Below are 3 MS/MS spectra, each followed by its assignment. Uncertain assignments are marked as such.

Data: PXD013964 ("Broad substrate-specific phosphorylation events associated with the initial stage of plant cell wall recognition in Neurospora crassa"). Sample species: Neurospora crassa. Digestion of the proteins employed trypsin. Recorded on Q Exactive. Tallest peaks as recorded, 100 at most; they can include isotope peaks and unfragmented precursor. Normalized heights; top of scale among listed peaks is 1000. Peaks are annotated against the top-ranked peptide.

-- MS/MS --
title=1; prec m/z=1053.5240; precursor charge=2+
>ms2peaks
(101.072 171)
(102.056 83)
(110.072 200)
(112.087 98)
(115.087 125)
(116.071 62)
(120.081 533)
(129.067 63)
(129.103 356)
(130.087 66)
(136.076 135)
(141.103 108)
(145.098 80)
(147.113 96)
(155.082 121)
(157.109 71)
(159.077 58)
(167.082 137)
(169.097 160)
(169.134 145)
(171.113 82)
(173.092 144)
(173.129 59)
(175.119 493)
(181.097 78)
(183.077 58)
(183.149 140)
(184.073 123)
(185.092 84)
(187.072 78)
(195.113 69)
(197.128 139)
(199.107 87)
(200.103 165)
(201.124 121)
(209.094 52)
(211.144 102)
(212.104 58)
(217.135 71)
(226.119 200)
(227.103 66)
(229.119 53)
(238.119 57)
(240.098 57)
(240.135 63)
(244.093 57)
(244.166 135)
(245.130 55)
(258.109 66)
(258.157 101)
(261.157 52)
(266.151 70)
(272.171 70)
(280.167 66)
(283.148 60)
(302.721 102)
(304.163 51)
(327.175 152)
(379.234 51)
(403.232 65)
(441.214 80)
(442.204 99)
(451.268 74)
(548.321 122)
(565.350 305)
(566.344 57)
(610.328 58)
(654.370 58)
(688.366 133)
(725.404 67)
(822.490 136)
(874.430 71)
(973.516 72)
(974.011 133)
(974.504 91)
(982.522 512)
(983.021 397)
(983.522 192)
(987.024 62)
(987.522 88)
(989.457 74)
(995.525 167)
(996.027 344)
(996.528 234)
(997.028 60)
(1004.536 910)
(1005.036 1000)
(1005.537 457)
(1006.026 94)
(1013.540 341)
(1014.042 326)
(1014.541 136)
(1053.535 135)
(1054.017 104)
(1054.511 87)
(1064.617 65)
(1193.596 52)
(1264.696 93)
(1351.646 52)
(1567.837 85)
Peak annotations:
ion	m/z
y1	175.119
y5	565.350
y8	822.490
y10	1064.617
y12	1264.696
y15	1567.837
b2	258.157
y1-H2O	157.109
y4-NH3	451.268
y5-NH3	548.321
b3-H3PO4	327.175
prec-H3PO4++	1004.536
prec++	1053.535
imm. E	102.056
imm. R-NH3	112.087
imm. F	120.081
prec-H3PO4++ 13C	1005.036
prec-H3PO4++ 13C2	1005.537
Assignment: RTS(+79.97)NGFVAELEGSLPPPVR
ID confidence: 85%
Other possibilities: RT(+79.97)SNGFVAELEGSLPPPVR - 5%
Localization is not certain.
Mods: phosphorylation on S3

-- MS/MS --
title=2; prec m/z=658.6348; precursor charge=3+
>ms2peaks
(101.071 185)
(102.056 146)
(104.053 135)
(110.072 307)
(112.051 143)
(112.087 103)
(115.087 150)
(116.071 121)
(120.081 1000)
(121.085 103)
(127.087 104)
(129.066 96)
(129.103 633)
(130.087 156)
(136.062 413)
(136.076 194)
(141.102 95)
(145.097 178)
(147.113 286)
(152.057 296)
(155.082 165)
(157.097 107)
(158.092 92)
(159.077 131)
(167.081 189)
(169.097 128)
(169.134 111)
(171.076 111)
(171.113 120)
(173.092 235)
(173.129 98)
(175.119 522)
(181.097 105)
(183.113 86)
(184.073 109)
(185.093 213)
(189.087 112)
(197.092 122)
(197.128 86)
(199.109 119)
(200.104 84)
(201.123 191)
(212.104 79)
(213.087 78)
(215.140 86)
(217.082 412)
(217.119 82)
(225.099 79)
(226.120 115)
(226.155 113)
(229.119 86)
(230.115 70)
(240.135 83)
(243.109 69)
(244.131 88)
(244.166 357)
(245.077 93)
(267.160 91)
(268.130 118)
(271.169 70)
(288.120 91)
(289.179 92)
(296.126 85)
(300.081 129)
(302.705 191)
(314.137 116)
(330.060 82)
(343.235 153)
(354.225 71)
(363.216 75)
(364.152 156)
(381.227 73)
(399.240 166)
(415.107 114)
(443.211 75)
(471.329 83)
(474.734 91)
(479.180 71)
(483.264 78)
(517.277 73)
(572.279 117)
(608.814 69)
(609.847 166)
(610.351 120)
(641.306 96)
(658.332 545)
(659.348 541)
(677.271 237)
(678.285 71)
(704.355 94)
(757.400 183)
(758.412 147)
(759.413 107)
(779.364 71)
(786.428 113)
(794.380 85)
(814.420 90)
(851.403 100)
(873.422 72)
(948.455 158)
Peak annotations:
ion	m/z
y1	175.119
y7	794.380
y8	851.403
y9	948.455
y9++	474.734
y1-NH3	158.092
b2-H2O	197.092
a1	116.071
imm. Q	101.071
imm. E	102.056
imm. H	110.072
imm. R-NH3	112.087
imm. F	120.081
imm. F 13C	121.085
Assignment: (+42.01)-TAVS(+79.97)LHASHPGSAEFGQR
ID confidence: 30%
Other possibilities: (+42.01)-TAVSLHAS(+79.97)HPGSAEFGQR - 20%; (+42.01)-T(+79.97)AVSLHASHPGSAEFGQR - 5%
Localization is not certain.

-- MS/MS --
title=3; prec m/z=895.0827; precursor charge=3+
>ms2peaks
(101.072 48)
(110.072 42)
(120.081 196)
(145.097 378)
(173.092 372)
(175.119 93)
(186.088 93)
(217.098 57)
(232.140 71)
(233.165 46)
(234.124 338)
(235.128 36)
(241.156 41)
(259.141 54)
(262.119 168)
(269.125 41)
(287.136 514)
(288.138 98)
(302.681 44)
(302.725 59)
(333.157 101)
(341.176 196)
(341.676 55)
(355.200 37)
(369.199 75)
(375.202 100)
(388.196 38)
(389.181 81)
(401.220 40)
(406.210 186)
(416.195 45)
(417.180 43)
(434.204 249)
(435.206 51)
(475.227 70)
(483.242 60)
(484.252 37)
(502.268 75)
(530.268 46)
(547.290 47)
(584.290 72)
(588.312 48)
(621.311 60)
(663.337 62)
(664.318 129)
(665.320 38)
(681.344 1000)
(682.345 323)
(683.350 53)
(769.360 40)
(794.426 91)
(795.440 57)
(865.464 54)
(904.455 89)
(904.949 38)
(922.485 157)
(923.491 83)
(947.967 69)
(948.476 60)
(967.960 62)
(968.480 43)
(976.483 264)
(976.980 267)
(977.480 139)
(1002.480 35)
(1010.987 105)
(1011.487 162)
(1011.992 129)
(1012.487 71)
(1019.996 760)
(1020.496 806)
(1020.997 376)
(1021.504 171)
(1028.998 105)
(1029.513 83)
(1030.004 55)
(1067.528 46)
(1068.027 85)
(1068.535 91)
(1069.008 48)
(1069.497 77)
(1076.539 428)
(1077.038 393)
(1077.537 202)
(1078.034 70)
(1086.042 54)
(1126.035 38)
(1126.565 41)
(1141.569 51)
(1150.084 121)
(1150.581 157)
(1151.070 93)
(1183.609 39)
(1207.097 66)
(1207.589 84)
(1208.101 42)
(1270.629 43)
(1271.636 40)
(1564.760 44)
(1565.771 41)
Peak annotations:
ion	m/z
y1	175.119
y2	232.140
y3	369.199
y4	483.242
y5	584.290
y6	681.344
y6++	341.176
y7	794.426
y8	865.464
y9	922.485
y13	1270.629
b2	173.092
b3	287.136
b4	434.204
b5	547.290
y6-H2O	663.337
y6-NH3	664.318
y16-H3PO4	1564.760
y18-H3PO4++	904.455
y19-H3PO4++	947.967
y20-H3PO4++	976.483
y21-H3PO4++	1019.996
y22-H3PO4++	1076.539
y24-H3PO4++	1207.097
b3-H2O	269.125
b4-H2O	416.195
b4-NH3	417.180
a2	145.097
a3	259.141
a4	406.210
int. AN	186.088
int. NF-CO	234.124
int. NF	262.119
int. ANF	333.157
int. NFL	375.202
int. GSSR	388.196
imm. Q	101.072
imm. H	110.072
imm. F	120.081
int. NF-CO 13C	235.128
b3 13C	288.138
y6++ 13C	341.676
b4 13C	435.206
y6-NH3 13C	665.320
y6 13C	682.345
y6 13C2	683.350
y18-H3PO4++ 13C	904.949
y9 13C	923.491
y19-H3PO4++ 13C	948.476
y20-H3PO4++ 13C	976.980
y20-H3PO4++ 13C2	977.480
y21-H3PO4++ 13C	1020.496
y21-H3PO4++ 13C2	1020.997
y21-H3PO4++ 13C3	1021.504
y22-H3PO4++ 13C	1077.038
y22-H3PO4++ 13C2	1077.537
y22-H3PO4++ 13C3	1078.034
y24-H3PO4++ 13C	1207.589
y24-H3PO4++ 13C2	1208.101
y13 13C	1271.636
y16-H3PO4 13C	1565.771
Assignment: TANFLSGSSRPQS(+79.97)SGGFGAIPTNHGR
ID confidence: 90%
Mods: phosphorylation on S13